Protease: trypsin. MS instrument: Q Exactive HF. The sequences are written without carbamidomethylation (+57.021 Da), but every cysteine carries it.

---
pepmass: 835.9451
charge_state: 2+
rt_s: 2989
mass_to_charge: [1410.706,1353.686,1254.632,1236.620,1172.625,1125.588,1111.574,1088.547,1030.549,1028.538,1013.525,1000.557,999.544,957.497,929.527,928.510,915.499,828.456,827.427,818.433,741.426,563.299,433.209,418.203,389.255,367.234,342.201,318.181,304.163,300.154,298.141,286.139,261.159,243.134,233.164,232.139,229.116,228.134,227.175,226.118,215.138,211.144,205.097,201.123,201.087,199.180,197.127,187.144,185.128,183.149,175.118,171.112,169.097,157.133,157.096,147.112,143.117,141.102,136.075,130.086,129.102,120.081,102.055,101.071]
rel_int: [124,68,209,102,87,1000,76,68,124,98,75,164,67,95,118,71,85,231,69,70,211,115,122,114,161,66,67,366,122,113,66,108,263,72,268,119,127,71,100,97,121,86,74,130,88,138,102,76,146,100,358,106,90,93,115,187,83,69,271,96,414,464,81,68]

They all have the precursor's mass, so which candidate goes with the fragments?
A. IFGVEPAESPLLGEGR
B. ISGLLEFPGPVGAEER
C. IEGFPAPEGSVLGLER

A, IFGVEPAESPLLGEGR. b and y ions matched in the spectrum: 14 for A, 4 for B and 5 for C.

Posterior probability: 99%
Annotation: immonium E 102.055; immonium F 120.081; internal GV-CO 129.102; internal PA-CO 141.102; internal LG-CO 143.117; internal GV 157.096; internal PA 169.097; internal LG 171.112; y1 175.118; internal PL-CO 183.149; internal LL-CO 199.180; internal AE 201.087; internal VE-CO 201.123; internal FG 205.097; internal PL 211.144; internal LL 227.175; internal VE 229.116; y2 232.139; a2 233.164; b2 261.159; internal GVE 286.139; internal EPA 298.141; internal LGE 300.154; internal FGV 304.163; b3 318.181; y4 418.203; internal FGVE 433.209; y11 2+ 563.299; y7 741.426; p-NH3 2+ 827.427; y8 828.456; y9 957.497; y10 1028.538; y11 1125.588; y12-H2O 1236.620; y12 1254.632; y13 1353.686; y14 1410.706